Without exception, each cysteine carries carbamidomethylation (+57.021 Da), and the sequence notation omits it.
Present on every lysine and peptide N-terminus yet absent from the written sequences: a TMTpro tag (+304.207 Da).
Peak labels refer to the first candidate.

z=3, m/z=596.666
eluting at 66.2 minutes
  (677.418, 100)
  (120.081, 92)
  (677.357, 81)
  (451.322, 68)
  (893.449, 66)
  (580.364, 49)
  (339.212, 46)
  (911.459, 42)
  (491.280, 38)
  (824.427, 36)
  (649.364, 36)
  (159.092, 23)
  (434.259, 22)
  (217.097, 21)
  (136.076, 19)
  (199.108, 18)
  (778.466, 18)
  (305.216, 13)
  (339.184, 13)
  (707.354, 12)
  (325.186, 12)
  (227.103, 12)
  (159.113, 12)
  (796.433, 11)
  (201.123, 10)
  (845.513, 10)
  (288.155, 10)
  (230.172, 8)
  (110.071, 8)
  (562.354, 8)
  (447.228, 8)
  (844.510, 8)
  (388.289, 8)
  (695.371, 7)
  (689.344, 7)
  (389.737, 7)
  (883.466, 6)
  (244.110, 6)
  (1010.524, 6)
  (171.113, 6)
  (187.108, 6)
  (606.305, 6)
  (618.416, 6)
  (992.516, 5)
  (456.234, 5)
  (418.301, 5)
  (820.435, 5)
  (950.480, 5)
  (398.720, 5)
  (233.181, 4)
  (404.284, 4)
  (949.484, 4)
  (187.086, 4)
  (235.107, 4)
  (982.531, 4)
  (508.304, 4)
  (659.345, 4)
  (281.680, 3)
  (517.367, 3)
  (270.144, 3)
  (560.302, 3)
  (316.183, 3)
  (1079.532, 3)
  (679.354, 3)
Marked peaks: 451.322 (y(1) +K), 580.364 (y(2) +E), 677.418 (y(3) +P), 339.212 (y(3)++), 778.466 (y(4) +T), 389.737 (y(4)++), 649.364 (y(8)++), 434.259 (b(1) +E), 491.280 (b(2) +G), 677.357 (b(3) +W), 824.427 (b(4) +F), 911.459 (b(5) +S), 1010.524 (b(6) +V), 562.354 (y(2)-H2O), 281.680 (y(2)-H2O++), 659.345 (b(3)-H2O), 893.449 (b(5)-H2O), 992.516 (b(6)-H2O), 796.433 (a(4)), 883.466 (a(5)), 982.531 (a(6)), 159.113 (SV-CO internal), 171.113 (TP-CO internal), 187.108 (SV internal), 199.108 (TP internal), 201.123 (VT internal), 217.097 (FS-H2O internal), 227.103 (PE internal), 235.107 (FS internal), 244.110 (GW internal), 270.144 (SVT-H2O internal), 288.155 (SVT internal), 120.081 (imm(F)), 159.092 (imm(W)), 305.216 (whole tag)
Best hit: EGWFSVTPEK
Probability: 99%
Could also be: none
Molecular formula: C71[13C]14H128N14[15N]4O23; Monoisotopic mass: 1786.9751 Da; Matched intensity: 82%; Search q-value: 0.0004; Protein's organism: Homo sapiens; Neutral mass: 1786.976 Da; Order not shown by the fragments: none

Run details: The sample analysed here came from Homo sapiens. Sample conditions: material: cells. Protease: trypsin. The experiment used HCD for fragmentation.